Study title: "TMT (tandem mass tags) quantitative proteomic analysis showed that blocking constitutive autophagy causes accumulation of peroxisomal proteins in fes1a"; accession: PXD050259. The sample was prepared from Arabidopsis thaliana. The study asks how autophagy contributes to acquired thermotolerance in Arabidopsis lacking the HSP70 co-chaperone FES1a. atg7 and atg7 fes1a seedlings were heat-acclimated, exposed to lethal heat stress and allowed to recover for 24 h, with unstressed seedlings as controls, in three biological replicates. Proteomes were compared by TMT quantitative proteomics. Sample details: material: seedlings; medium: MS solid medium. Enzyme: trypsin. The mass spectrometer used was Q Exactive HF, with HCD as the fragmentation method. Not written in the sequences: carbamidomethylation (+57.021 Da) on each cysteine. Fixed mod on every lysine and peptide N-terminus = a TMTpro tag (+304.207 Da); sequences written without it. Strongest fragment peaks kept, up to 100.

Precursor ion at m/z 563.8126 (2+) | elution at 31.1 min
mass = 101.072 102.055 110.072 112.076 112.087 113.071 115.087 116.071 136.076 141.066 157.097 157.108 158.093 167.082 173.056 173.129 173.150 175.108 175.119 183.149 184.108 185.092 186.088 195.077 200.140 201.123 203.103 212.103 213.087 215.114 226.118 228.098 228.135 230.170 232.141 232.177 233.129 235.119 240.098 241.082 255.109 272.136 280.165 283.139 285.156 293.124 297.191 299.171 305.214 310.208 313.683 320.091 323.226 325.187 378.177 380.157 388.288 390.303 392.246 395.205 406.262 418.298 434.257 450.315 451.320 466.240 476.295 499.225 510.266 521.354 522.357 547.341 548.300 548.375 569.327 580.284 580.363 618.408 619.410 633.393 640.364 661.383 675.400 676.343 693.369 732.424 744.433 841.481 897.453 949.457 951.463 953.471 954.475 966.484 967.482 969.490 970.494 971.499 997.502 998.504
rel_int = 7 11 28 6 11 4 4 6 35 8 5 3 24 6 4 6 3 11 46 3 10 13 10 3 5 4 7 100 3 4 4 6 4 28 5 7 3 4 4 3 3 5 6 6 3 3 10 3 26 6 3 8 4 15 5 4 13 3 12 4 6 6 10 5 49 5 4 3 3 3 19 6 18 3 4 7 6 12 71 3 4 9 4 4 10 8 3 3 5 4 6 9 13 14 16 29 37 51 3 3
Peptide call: ENIAYGR
How sure: confident
Precursor mass error: +0.3 ppm; Neutral mass: 1125.611 Da
Fragment matches: 102.055 = imm. E | 112.087 = imm. R-NH3 | 136.076 = imm. Y | 157.108 = y1-H2O | 158.093 = y1-NH3 | 175.119 = y1 | 215.114 = y2-NH3 | 232.141 = y2 | 305.214 = cleaved tag | 378.177 = y3-NH3 | 395.205 = y3 | 406.262 = a1 | 434.257 = b1 | 466.240 = y4 | 548.300 = b2 | 633.393 = a3 | 661.383 = b3 | 676.343 = y6-NH3 | 693.369 = y6 | 732.424 = b4